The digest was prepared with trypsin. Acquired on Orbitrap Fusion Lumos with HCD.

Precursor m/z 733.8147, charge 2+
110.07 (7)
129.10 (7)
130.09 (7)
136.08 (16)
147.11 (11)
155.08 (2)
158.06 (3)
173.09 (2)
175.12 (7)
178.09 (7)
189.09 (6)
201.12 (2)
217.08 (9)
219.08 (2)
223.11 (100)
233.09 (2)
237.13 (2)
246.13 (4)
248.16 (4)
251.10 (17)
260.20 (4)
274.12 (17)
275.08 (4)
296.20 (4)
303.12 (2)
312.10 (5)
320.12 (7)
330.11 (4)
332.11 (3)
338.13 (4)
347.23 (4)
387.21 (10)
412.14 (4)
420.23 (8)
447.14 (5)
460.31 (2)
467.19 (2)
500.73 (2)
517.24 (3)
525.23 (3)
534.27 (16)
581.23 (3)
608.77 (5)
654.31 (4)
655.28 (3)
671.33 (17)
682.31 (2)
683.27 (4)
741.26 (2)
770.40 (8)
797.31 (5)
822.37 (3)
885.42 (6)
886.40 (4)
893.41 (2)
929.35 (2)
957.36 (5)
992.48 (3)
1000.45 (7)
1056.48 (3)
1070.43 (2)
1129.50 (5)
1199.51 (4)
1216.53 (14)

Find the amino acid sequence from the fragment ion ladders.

With a charge of 2+, the precursor at m/z 733.8147 amounts to 1465.615 Da as a neutral molecule.

y series, read from the C-terminus, beginning at water plus a proton (19.018):
y1 147.11: +128.09 = K
y2 260.20: +113.09 = L/I
y3 420.23: +160.03 = C(+57.02)
y4 534.27: +114.04 = N
y5 671.33: +137.06 = H
y6 770.40: +99.07 = V
y7 885.42: +115.02 = D
y8 1000.45: +115.03 = D
y9 1129.50: +129.05 = E
y10 1216.53: +87.03 = S
What remains between the final y ion and the whole peptide (MH+)? 250.09 = a gap that could be S + Y

From a start of one proton (1.007), the b ions read from the N-terminal end:
b2 251.10: +250.09 = a gap that could be S + Y
b3 338.13: +87.03 = S

Combined: [gap 250.09]SEDDVHNC[+57.0215]LK. These steps give only the mass of each gap. Leu and Ile weigh the same, so both are written L.

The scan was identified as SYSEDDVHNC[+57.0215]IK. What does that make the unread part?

250.09: SY, 250.095 by calculation
Peptide mass: 1465.614 Da (calculated).

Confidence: very strong, 99%
Assignments:
147.11	y1
260.20	y2
420.23	y3
534.27	y4
671.33	y5
770.40	y6
885.42	y7
1000.45	y8
500.73	y8^2
1129.50	y9
1216.53	y10
608.77	y10^2
251.10	b2
338.13	b3
467.19	b8^2
129.10	y1-H2O
130.09	y1-NH3
517.24	y4-NH3
654.31	y5-NH3
1199.51	y10-NH3
233.09	b2-H2O
320.12	b3-H2O
223.11	a2
189.09	int SE-CO
217.08	int SE
237.13	int VH
246.13	int C[+57.0215]I-CO
274.12	int C[+57.0215]I
275.08	int NC[+57.0215]
332.11	int SED
412.14	int HNC[+57.0215]
447.14	int SEDD
525.23	int HNC[+57.0215]I
110.07	immonium H
136.08	immonium Y